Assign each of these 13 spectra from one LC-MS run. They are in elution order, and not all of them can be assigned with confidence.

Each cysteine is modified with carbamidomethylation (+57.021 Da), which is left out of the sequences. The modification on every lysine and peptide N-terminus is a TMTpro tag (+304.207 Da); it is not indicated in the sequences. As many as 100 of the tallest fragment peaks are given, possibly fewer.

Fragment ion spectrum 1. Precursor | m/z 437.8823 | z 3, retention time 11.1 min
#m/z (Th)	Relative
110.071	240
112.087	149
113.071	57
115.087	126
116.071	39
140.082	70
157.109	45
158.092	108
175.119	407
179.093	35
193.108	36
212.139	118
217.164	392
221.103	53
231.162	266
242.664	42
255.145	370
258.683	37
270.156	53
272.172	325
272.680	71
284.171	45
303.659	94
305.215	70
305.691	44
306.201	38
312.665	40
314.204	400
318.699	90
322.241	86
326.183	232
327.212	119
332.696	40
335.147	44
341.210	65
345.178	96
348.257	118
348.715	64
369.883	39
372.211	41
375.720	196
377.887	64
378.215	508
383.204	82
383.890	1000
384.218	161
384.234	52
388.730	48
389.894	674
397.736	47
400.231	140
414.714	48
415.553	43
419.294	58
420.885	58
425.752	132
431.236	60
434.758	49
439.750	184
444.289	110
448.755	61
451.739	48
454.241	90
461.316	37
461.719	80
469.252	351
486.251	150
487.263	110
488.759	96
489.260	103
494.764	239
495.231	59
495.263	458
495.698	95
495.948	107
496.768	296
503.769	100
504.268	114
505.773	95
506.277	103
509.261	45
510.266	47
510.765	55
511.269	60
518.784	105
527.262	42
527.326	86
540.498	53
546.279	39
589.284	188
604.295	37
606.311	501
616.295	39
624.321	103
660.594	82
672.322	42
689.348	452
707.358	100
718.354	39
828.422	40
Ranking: {"RM[Oxidation]HS[Phospho]QPR": "99%"}
Fragment matches: 110.07 H immonium, 112.09 R-NH3 immonium, 157.11 y1-H2O, 158.09 y1-NH3, 175.12 y1, 231.16 b1++, 255.15 y2-NH3, 272.17 y2, 303.66 y5-H3PO4++, 305.22 tag ion, 383.20 y3-NH3, 400.23 y3, 461.32 b1, 469.25 y4-H3PO4, 606.31 y5-H3PO4

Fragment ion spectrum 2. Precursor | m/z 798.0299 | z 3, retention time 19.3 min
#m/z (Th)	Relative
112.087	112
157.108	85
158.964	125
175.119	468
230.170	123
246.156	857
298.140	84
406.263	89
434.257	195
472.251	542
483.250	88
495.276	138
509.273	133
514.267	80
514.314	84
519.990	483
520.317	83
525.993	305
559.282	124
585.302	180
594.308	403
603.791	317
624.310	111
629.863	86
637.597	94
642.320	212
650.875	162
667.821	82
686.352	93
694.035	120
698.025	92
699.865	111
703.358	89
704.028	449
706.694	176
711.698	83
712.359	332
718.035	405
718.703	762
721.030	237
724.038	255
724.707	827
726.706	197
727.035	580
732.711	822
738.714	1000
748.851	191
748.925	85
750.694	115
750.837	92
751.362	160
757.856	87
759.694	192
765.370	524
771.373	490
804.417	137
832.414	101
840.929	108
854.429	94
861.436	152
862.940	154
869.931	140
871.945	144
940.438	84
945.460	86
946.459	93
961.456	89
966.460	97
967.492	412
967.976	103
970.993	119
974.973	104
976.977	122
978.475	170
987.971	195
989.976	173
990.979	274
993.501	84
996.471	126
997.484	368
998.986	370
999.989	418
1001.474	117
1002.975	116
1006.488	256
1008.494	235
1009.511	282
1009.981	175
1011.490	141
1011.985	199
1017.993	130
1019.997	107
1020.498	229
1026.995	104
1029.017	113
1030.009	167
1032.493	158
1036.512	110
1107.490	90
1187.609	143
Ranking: {"EGQGGAGRTS[Phospho]PGGRT[Phospho]SPEAR": "50%", "EGQGGAGRTS[Phospho]PGGRTS[Phospho]PEAR": "45%"}
Fragment matches, taking the likeliest candidate: 112.09 R-NH3 immonium, 157.11 y1-H2O, 175.12 y1, 246.16 y2, 298.14 internal-PEA, 406.26 a1, 434.26 b1, 472.25 y4, 509.27 b8++, 559.28 y5, 594.31 b10-H3PO4++, 642.32 y6-H3PO4, 748.85 b13++, 765.37 parent-H3PO4+++, 804.42 b6, 861.44 b7, 1009.51 y10-H3PO4, 1107.49 y10, 1187.61 b10-H3PO4

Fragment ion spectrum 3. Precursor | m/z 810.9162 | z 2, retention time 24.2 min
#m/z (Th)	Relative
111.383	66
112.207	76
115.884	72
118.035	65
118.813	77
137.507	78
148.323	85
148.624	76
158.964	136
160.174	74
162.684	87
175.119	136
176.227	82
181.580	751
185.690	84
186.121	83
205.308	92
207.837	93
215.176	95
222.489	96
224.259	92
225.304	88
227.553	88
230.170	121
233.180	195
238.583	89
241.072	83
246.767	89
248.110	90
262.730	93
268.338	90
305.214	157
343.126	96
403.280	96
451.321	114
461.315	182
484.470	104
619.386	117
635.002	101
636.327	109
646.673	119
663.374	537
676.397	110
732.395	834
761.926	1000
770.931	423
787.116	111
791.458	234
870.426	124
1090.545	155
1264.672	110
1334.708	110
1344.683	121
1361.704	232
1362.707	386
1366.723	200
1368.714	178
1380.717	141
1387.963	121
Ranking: {"RSDS[Phospho]PENK": "98%"}
Fragment matches: 305.21 tag ion, 451.32 y1, 461.32 b1, 663.37 b3, 676.40 y3-H2O, 732.40 b4-H3PO4, 761.93 parent-H3PO4++, 791.46 y4

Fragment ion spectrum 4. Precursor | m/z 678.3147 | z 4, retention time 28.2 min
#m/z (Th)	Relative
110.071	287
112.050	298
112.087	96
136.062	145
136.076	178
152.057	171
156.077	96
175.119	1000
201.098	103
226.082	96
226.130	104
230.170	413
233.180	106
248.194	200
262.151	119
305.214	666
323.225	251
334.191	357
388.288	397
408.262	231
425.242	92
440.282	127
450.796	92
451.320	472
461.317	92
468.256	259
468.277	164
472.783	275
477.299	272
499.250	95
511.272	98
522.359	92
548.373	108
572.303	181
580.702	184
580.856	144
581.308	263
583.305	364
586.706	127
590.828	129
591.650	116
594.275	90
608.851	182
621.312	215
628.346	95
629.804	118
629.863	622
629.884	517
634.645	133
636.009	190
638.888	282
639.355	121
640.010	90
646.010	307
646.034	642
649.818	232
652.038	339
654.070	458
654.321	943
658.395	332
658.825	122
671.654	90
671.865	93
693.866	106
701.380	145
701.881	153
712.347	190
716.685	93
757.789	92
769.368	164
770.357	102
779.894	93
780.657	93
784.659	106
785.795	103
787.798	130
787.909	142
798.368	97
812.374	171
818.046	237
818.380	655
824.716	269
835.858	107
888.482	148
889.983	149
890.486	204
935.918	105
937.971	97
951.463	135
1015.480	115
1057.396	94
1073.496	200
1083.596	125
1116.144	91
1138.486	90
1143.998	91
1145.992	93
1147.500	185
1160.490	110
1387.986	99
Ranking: {"YDEGSGGS[Phospho]GDEGRDEAHKR": "50%", "YDEGS[Phospho]GGSGDEGRDEAHKR": "40%"}
Fragment matches, taking the likeliest candidate: 110.07 H immonium, 112.09 R-NH3 immonium, 136.08 Y immonium, 175.12 y1, 305.21 tag ion, 408.26 y4++, 440.28 a1, 468.28 b1, 472.78 y5++, 583.31 b2, 628.35 y8-NH3++, 701.38 y9++, 701.88 y9++ M+1, 712.35 b3, 769.37 b4, 1015.48 y17-H3PO4++

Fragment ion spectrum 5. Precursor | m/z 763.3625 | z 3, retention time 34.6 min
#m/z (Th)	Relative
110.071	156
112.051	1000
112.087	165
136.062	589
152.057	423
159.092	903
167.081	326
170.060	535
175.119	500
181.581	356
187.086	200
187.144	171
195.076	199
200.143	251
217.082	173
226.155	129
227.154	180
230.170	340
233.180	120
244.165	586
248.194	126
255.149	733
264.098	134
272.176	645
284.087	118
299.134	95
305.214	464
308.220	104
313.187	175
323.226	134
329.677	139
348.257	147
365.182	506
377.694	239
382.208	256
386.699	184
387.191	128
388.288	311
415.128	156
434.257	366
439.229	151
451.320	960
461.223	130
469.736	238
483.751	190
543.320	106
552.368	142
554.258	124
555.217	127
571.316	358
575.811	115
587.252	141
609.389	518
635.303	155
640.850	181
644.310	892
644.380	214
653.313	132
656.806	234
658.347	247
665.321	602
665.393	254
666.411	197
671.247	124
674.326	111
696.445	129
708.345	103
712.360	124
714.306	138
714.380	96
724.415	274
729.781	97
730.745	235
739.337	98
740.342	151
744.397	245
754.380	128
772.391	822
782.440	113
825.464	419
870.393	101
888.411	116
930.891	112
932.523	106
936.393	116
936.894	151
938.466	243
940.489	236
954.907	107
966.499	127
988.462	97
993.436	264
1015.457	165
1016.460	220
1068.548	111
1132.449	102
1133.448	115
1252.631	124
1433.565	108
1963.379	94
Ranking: {"EHSNPS[Phospho]PSQDTDGTK": "99%"}
Fragment matches: 110.07 H immonium, 299.13 internal-SNP, 305.21 tag ion, 329.68 b3++, 377.69 b4-H2O++, 386.70 b4++, 434.26 b1, 451.32 y1, 469.74 b6-H3PO4++, 543.32 a2, 552.37 y2, 571.32 b2, 609.39 y3, 658.35 b3, 724.42 y4, 744.40 a4, 754.38 b4-H2O, 772.39 b4, 825.46 y5, 870.39 b14-H3PO4++, 938.47 b6-H3PO4, 940.49 y6, 1068.55 y7, 1252.63 y9

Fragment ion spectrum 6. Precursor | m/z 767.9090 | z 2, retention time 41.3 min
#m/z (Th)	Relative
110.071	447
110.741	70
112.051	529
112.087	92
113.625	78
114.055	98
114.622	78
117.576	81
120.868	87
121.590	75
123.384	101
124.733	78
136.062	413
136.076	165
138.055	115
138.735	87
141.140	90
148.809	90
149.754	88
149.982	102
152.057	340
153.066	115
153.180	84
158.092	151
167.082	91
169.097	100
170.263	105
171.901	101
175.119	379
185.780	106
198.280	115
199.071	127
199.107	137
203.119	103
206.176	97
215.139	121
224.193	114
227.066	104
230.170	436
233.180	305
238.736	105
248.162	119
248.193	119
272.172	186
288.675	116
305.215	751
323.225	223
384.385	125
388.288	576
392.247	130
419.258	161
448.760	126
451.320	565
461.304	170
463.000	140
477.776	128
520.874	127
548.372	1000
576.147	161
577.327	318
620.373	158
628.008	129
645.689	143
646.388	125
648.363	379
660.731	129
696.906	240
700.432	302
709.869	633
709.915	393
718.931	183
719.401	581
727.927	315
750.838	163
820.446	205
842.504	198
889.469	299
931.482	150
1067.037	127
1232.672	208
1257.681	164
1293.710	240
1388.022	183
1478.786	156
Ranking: {"NSAAATS[Phospho]PK": "99%"}
Fragment matches: 305.22 tag ion, 419.26 b1, 451.32 y1, 548.37 y2, 577.33 b3, 648.36 b4, 719.40 b5, 820.45 b6, 889.47 b7-H3PO4

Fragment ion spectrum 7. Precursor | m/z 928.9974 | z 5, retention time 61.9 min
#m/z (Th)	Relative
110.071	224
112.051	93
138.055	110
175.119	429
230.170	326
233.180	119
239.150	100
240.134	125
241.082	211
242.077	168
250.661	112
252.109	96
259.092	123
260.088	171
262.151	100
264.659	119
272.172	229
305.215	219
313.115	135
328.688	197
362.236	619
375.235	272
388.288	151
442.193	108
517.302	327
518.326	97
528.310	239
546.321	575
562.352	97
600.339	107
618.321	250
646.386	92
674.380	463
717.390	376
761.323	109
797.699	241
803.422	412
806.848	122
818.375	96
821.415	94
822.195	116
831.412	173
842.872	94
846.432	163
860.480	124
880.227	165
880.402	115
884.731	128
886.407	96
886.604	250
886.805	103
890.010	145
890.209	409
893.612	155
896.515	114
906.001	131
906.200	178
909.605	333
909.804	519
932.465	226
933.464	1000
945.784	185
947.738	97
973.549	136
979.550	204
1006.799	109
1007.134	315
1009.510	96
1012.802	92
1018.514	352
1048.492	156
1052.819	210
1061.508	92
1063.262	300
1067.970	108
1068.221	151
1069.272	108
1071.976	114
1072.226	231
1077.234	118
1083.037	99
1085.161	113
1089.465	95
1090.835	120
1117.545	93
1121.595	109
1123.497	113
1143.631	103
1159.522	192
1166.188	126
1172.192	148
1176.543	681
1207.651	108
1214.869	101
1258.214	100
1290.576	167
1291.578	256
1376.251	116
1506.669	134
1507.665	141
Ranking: {"GPSQEEEDNHS[Phospho]DEEDRAS[Phospho]EPKSQDQDSEVNELSR": "98%"}
Fragment matches: 110.07 H immonium, 175.12 y1, 241.08 internal-EE-H2O, 252.11 internal-NH, 259.09 internal-EE, 262.15 y2, 305.22 tag ion, 362.24 b1, 375.24 y3, 442.19 internal-PSQE, 518.33 a3, 528.31 b3-H2O, 546.32 b3, 618.32 y5, 646.39 a4, 674.38 b4, 717.39 y6, 803.42 b5, 846.43 y7, 860.48 internal-PKSQD, 932.47 b6, 933.46 y8, 1009.51 y15-H2O++, 1018.51 y15++, 1048.49 y9, 1061.51 b7, 1083.04 y16++, 1117.55 y17-H3PO4++, 1176.54 b8, 1290.58 b9, 1291.58 y11, 1506.67 y13, 1507.67 y13 M+1

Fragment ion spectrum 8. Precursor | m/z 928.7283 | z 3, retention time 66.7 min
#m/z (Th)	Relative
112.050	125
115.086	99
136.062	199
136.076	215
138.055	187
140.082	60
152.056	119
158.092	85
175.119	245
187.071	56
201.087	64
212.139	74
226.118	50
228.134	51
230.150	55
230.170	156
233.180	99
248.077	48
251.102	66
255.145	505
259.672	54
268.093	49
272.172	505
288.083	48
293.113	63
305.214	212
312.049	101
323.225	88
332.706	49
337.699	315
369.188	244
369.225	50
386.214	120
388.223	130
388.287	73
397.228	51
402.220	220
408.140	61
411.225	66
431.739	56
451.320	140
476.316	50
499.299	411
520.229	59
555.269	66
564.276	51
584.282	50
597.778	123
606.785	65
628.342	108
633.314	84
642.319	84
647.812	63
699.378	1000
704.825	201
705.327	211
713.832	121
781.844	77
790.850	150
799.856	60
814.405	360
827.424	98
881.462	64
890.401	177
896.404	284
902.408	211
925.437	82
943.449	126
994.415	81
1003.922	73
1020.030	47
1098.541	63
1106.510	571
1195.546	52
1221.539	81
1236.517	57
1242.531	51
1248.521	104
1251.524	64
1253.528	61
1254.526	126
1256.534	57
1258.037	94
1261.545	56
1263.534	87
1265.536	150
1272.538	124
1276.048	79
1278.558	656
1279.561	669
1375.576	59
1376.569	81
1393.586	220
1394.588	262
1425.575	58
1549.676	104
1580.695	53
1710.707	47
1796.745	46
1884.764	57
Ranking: {"GRSS[Phospho]ESSCGVDGDYEDAELNPR": "65%", "GRS[Phospho]SESSCGVDGDYEDAELNPR": "30%"}
Fragment matches, taking the likeliest candidate: 136.08 Y immonium, 158.09 y1-NH3, 175.12 y1, 187.07 internal-DA, 201.09 internal-AE, 228.13 internal-LN, 255.15 y2-NH3, 259.67 b2++, 272.17 y2, 288.08 internal-DGD, 293.11 internal-YE, 305.21 tag ion, 337.70 b4-H3PO4++, 369.19 y3-NH3, 386.21 y3, 402.22 b5-H3PO4++, 408.14 internal-DYE, 499.30 y4, 597.78 b9-H3PO4++, 628.34 y5, 699.38 y6, 704.83 b11-H3PO4++, 705.33 b11-H3PO4++ M+1, 790.85 b13-H3PO4++, 814.41 y7, 925.44 y8-H2O, 943.45 y8, 994.42 b16-H3PO4++, 1106.51 y9, 1221.54 y10, 1278.56 y11, 1279.56 y11 M+1, 1375.58 y12-H2O, 1376.57 y12-NH3, 1393.59 y12, 1394.59 y12 M+1, 1549.68 y14, 1580.70 b13-H3PO4, 1796.75 y16

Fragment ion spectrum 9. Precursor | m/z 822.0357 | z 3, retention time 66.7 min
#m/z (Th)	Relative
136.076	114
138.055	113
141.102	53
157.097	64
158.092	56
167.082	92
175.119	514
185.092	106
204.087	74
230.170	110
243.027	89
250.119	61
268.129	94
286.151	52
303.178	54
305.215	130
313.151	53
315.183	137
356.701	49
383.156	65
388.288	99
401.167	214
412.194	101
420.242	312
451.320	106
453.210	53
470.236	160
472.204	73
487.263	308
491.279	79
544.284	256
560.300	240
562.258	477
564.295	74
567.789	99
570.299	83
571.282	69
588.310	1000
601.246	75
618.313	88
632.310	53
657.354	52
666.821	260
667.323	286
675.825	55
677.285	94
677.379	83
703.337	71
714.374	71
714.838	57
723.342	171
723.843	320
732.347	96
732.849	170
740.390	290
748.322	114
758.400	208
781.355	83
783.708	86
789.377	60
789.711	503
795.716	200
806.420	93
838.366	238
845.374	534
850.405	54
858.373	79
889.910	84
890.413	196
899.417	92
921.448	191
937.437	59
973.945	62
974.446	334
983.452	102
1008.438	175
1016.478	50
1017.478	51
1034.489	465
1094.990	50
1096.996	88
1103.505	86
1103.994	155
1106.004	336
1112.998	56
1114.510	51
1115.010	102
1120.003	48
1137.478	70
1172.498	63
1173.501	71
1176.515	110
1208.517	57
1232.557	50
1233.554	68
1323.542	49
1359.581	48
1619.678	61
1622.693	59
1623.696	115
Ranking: {"DSGLEDGRES[Phospho]PSFDTPSQR": "99%"}
Fragment matches: 158.09 y1-NH3, 175.12 y1, 286.15 y2-NH3, 303.18 y2, 305.22 tag ion, 313.15 internal-PSQ, 401.17 internal-DTPS, 420.24 b1, 470.24 y4-NH3, 487.26 y4, 564.30 b3, 567.79 b8++, 570.30 y5-H2O, 571.28 y5-NH3, 588.31 y5, 601.25 y10++, 632.31 b9++, 666.82 b10-H3PO4++, 667.32 b10-H3PO4++ M+1, 677.38 b4, 703.34 y6, 723.34 y13-H3PO4++, 789.38 parent-H3PO4+++, 806.42 b5, 845.37 y15-H3PO4++, 850.41 y7, 889.91 b14-H3PO4++, 921.45 b6, 937.44 y8, 973.95 y18-H3PO4++, 1016.48 y9-H2O, 1017.48 y9-H2O M+1, 1034.49 y9, 1103.51 y10-H3PO4, 1232.56 y11-H3PO4, 1233.55 y11-H3PO4 M+1

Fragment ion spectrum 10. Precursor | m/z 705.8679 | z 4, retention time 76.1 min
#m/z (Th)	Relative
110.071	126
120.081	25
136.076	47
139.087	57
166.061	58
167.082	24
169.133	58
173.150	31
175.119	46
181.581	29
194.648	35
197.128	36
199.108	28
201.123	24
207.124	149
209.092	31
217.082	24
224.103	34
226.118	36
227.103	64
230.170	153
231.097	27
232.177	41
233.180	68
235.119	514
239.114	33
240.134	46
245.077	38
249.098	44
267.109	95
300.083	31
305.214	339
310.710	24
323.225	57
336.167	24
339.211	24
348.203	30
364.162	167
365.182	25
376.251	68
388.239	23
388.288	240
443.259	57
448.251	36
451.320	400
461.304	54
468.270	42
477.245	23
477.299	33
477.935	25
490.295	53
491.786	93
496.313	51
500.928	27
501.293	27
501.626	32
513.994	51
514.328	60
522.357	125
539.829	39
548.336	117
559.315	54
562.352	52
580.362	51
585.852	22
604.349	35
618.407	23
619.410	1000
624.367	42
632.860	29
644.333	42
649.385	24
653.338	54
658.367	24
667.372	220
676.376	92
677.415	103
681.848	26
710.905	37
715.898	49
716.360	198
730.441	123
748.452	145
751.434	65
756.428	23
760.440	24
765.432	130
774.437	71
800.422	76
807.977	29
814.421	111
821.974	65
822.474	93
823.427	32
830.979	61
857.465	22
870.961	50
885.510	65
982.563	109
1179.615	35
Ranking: {"ANS[Phospho]KSEGS[Phospho]PVLPHEPAK": "95%"}
Fragment matches: 110.07 H immonium, 169.13 internal-PV-CO, 197.13 internal-PV, 199.11 internal-EP-CO, 207.12 internal-PH-CO, 209.09 internal-EP-H2O, 217.08 internal-SE, 227.10 internal-EP, 235.12 internal-PH, 239.11 internal-HE-CO, 249.10 internal-HE-H2O, 267.11 internal-HE, 305.21 tag ion, 348.20 internal-LPH, 364.16 internal-PHE, 376.25 b1, 443.26 y5++, 451.32 y1, 477.25 internal-LPHE, 490.30 b2, 491.79 y6++, 496.31 b4-H3PO4++, 522.36 y2, 539.83 b5-H3PO4++, 559.32 b3-H3PO4, 604.35 b6-H3PO4++, 619.41 y3, 632.86 b7-H3PO4++, 644.33 b6-H2O++, 649.39 internal-KSE, 653.34 b6++, 681.85 b7++, 716.36 b8-H3PO4++, 730.44 y4-H2O, 748.45 y4, 814.42 b10-H3PO4++, 870.96 b11-H3PO4++, 885.51 y5, 982.56 y6

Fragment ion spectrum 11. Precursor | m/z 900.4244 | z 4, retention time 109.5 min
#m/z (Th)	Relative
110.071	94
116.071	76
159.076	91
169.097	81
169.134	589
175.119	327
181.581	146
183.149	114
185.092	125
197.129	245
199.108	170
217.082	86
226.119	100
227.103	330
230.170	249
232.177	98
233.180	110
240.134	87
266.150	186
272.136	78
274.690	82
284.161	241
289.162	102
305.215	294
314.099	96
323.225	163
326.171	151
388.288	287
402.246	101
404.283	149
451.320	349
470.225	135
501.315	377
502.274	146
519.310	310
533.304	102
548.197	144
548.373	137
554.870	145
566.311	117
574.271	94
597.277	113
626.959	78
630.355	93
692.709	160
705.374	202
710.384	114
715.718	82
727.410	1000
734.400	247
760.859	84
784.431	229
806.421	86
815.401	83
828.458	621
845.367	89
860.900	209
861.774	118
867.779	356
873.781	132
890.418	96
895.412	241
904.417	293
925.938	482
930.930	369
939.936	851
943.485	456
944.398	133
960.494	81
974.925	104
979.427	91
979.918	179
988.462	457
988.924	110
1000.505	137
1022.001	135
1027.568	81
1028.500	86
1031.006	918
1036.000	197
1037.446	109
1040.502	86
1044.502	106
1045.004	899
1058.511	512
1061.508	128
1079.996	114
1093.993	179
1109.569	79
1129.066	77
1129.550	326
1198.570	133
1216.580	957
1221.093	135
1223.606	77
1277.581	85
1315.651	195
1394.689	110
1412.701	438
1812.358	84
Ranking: {"VDGETAS[Phospho]DSESRAESAPLPVSADDTPEVLNR": "55%", "VDGET[Phospho]ASDSESRAESAPLPVSADDTPEVLNR": "20%", "VDGETASDS[Phospho]ESRAESAPLPVSADDTPEVLNR": "15%", "VDGETASDSES[Phospho]RAESAPLPVSADDTPEVLNR": "5%"}
Fragment matches, taking the likeliest candidate: 159.08 internal-SA, 169.10 internal-AP, 169.13 internal-PV-CO, 175.12 y1, 197.13 internal-PV, 199.11 internal-TP, 217.08 internal-SE, 227.10 internal-PE, 266.15 internal-PVS-H2O, 272.14 y2-NH3, 284.16 internal-PVS, 289.16 y2, 305.22 tag ion, 326.17 internal-PEV, 402.25 y3, 404.28 b1, 470.23 internal-PVSAD, 501.32 y4, 519.31 b2, 630.36 y5, 705.37 b4, 710.38 y6-NH3, 727.41 y6, 760.86 b12-H3PO4++, 806.42 b5, 828.46 y7, 845.37 b13++, 860.90 b14-H3PO4++, 904.42 b15-H3PO4++, 939.94 b16-H3PO4++, 943.49 y8, 944.40 b15-H2O++, 979.92 b16-H2O++, 988.46 b17-H3PO4++, 988.92 b16++, 1037.45 b17++, 1040.50 y9-H2O, 1045.00 b18-H3PO4++, 1058.51 y9, 1061.51 b8-H3PO4, 1093.99 b18++, 1129.55 y10, 1198.57 y11-H2O, 1216.58 y11, 1277.58 b10-H3PO4, 1315.65 y12, 1394.69 y13-H2O, 1412.70 y13

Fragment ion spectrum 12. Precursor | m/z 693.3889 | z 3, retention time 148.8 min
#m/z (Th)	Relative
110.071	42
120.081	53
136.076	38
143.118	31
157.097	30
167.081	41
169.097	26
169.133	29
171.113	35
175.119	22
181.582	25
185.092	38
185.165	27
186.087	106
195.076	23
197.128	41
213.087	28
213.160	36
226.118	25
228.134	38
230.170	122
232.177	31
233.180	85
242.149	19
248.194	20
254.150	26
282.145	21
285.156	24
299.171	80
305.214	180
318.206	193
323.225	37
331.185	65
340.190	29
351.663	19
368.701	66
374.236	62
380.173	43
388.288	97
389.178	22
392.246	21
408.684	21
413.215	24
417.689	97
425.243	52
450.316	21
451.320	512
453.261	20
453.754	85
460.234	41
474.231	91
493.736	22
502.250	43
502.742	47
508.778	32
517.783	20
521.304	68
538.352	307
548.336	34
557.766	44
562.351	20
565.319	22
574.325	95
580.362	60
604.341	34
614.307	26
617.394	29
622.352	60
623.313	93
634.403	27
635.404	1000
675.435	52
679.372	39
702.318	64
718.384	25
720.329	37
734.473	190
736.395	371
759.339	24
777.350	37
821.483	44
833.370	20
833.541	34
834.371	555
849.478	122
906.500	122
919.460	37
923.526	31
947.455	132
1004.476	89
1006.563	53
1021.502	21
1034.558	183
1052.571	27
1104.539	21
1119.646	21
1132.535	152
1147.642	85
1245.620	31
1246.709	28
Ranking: {"S[Phospho]FTGGLGQLVVPSK": "95%"}
Fragment matches: 120.08 F immonium, 143.12 internal-GL-CO, 157.10 internal-PS-CO, 167.08 internal-PS-H2O, 169.13 internal-VP-CO, 171.11 internal-GL, 185.09 internal-PS, 185.17 internal-LV-CO, 186.09 internal-GQ, 197.13 internal-VP, 213.16 internal-LV, 228.13 internal-GGL, 242.15 internal-QL, 285.16 internal-GGLG, 299.17 internal-LGQ, 305.21 tag ion, 318.21 y3++, 451.32 y1, 521.30 b2-H3PO4, 538.35 y2, 617.39 y3-H2O, 622.35 b3-H3PO4, 635.40 y3, 679.37 b4-H3PO4, 702.32 b3-H2O, 720.33 b3, 734.47 y4, 736.40 b5-H3PO4, 759.34 b4-H2O, 777.35 b4, 833.54 y5, 834.37 b5, 849.48 b6-H3PO4, 906.50 b7-H3PO4, 919.46 a6, 947.46 b6, 1004.48 b7, 1034.56 b8-H3PO4, 1104.54 a8, 1132.54 b8, 1147.64 b9-H3PO4, 1245.62 b9, 1246.71 b10-H3PO4

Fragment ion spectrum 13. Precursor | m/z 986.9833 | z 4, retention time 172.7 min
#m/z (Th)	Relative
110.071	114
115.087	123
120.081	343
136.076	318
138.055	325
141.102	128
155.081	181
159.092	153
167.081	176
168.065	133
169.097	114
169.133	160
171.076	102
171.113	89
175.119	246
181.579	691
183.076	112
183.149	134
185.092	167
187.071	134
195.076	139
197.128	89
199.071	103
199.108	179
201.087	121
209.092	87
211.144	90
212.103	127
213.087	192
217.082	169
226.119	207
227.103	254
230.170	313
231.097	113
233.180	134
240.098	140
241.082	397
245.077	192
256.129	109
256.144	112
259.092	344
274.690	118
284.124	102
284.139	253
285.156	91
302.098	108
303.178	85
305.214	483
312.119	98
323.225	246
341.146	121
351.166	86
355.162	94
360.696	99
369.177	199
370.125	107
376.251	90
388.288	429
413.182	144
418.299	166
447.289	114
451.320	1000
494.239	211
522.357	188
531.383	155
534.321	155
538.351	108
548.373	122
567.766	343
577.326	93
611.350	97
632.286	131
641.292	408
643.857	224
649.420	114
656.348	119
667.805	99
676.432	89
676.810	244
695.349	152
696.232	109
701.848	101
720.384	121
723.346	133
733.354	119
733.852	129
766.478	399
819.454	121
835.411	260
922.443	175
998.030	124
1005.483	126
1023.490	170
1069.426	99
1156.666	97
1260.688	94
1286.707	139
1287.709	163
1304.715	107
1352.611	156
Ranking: {"AASGEDSTEEALAAAAAPWEGGPVPGVDTS[Phospho]PFAK": "70%", "AASGEDSTEEALAAAAAPWEGGPVPGVDT[Phospho]SPFAK": "20%"}
Fragment matches, taking the likeliest candidate: 120.08 F immonium, 159.09 W immonium, 212.10 internal-GGP, 285.16 internal-AAAA, 302.10 internal-GED, 305.21 tag ion, 341.15 internal-EGGP, 369.18 internal-PGVD, 376.25 b1, 413.18 internal-PWE, 447.29 b2, 451.32 y1, 522.36 y2, 534.32 b3, 701.85 y10++, 720.38 b5, 766.48 y4, 835.41 b6, 922.44 b7, 1005.48 b8-H2O, 1023.49 b8, 1304.72 y10-H3PO4, 1352.61 b11

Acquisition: Organism(s): Homo sapiens. Sample conditions: material: cortical organoids. Enzyme used for proteolysis: trypsin. MS/MS on Orbitrap Fusion Lumos, fragmentation by HCD.